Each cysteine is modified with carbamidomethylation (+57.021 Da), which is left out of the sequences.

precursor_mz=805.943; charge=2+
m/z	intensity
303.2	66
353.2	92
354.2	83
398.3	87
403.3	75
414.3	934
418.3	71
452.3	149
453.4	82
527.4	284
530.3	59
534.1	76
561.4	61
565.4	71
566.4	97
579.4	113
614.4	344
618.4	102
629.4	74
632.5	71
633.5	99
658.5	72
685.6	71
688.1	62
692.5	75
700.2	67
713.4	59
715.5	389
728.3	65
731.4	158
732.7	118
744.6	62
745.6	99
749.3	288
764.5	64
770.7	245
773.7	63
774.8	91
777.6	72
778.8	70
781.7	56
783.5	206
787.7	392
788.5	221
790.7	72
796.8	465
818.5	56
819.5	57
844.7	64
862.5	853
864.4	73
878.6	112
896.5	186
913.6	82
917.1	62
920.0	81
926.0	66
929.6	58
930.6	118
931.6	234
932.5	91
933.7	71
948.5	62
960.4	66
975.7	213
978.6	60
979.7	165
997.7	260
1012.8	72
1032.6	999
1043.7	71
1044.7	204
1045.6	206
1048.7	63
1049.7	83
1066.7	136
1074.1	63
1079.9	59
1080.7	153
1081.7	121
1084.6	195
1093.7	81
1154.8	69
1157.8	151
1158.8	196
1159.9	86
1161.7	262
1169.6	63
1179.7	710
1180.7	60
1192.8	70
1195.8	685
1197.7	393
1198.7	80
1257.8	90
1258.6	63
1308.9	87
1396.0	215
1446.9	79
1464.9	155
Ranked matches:
#1 SQSLYGLFTSIPGLK - secure, 99%
Mods: none
Elemental formula: C75H119N17O22
Cleavages seen: 11 of 14
Specificity: one end was not made by the enzyme
Stretches of unproven order: S1-Q2, P12-L14
Peak annotations:
ion	m/z
b3+	303.2
b4-H2O+	398.3
y4+	414.3
y5+	527.4
b5-H2O+	561.4
b5+	579.4
y6+	614.4
b6-H2O+	618.4
y7+	715.5
b7-H2O+	731.4
b7+	749.3
prec-H2O++	796.8
y8+	862.5
b8-H2O+	878.6
b8+	896.5
y9+	975.7
b9-H2O+	979.7
b9+	997.7
y10+	1032.6
b10-H2O+	1066.7
b10+	1084.6
b11-H2O+	1179.7
y11+	1195.8
b11+	1197.7
b11+ iso1	1198.7
y12+	1308.9
y13+	1396.0
b14-H2O+	1446.9
b14+	1464.9

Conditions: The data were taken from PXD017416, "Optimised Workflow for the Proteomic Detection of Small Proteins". The sample material stems from Bacillus subtilis subsp. subtilis str. 168. Recorded for this sample: strain: 168 trp+; material: cells; extract: trypsin digest; method: LTQ Orbitrap Elite, CID. Digestion enzyme: trypsin. Peptides were fragmented with CID. Fragment m/z values are accurate only to about 0.5.